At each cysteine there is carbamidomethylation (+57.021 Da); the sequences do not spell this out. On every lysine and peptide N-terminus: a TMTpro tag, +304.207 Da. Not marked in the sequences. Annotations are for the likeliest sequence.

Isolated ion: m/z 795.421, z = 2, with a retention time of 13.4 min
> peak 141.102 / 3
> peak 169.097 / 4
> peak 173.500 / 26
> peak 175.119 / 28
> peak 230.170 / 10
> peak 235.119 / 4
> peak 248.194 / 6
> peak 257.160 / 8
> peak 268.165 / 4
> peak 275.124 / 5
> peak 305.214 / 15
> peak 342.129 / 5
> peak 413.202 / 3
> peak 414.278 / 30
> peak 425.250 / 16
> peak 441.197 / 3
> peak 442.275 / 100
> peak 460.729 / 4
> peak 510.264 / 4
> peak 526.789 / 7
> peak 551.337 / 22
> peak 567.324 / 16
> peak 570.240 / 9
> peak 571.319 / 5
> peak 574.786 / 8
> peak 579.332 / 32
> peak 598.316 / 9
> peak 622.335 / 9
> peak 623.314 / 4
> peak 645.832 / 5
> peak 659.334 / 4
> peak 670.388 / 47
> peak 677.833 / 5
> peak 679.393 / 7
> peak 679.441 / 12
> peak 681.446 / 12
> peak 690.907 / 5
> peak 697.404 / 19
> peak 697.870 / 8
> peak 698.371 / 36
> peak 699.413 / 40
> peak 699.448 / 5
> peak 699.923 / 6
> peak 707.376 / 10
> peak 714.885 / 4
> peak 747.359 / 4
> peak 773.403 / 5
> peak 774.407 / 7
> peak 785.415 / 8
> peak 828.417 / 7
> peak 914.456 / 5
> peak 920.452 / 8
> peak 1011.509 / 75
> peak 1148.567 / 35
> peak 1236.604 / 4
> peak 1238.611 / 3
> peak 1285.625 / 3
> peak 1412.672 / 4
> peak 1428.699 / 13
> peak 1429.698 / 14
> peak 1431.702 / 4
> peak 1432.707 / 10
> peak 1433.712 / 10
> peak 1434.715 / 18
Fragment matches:
- 175.119: y1
- 571.319: y5
- 670.388: y6
- 785.415: y7
- 914.456: y8
- 1011.509: y9
- 442.275: b1
- 579.332: b2
- 920.452: b5
- 460.729: b5^2
- 510.264: b6^2
- 1148.567: b7
- 574.786: b7^2
- 623.314: b8^2
- 257.160: y2-17
- 425.250: y4-17
- 414.278: a1
- 551.337: a2
- 141.102: PA-28 internal
- 169.097: PA internal
- 235.119: HP internal
- 268.165: PAV internal
- 342.129: PED internal
- 441.197: PEDV internal
- 570.240: PEDVE internal
- 305.214: intact tag
Candidate sequences:
1. HHPEDVEPAVR, 99%
Chemical formula: C63[13C]7H109N19[15N]2O21
Matched intensity: 57%
Bond coverage: 9 of 10
Species: Rattus norvegicus
Neutral mass: 1588.827 Da

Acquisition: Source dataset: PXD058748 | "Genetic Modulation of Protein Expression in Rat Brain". The sample was obtained from Rattus norvegicus. Recorded for this sample: material: whole brain. The protease used was trypsin. Measured on Orbitrap Fusion (HCD).